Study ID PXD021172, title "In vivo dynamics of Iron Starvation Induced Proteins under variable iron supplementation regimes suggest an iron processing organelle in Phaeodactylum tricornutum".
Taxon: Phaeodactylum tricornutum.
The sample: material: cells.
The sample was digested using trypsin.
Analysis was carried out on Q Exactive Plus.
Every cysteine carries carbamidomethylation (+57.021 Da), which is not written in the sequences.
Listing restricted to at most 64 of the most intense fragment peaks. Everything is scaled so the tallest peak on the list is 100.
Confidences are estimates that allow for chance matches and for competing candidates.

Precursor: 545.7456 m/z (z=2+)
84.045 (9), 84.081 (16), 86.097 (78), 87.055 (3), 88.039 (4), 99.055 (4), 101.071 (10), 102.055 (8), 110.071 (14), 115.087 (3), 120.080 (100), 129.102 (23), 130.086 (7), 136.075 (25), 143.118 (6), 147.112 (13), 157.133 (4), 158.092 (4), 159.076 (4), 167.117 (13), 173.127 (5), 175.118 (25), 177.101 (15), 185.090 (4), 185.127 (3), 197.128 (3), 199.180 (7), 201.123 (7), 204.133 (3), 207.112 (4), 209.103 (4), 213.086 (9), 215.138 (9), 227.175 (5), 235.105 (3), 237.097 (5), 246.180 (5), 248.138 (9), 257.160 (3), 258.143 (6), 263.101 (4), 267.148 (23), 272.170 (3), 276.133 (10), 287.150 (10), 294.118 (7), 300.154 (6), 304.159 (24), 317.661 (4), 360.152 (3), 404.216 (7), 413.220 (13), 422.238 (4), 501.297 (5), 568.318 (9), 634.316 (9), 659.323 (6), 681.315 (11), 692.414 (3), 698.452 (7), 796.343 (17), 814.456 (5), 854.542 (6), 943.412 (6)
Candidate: FFDYVDER (high, 99%)
Modified residues: none
Formula: C51H67N11O16
Monoisotopic mass: 1089.4767 Da
Explained intensity: 37%
Cleavages seen: 5 of 7
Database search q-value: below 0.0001
From protein: Uncharacterized protein (PTTT1_LOCUS25976, A0A8J9SAD9)
Residues: 9-16
Protein's organism: Phaeodactylum tricornutum
Measured neutral mass: 1089.477 Da
Ion assignments:
- 84.045: immonium E-H2O
- 88.039: immonium D
- 102.055: immonium E
- 120.080: immonium F
- 136.075: immonium Y
- 158.092: y1-NH3
- 175.118: y1
- 267.148: a2
- 304.159: y2
- 681.315: y5
- 796.343: y6
- 943.412: y7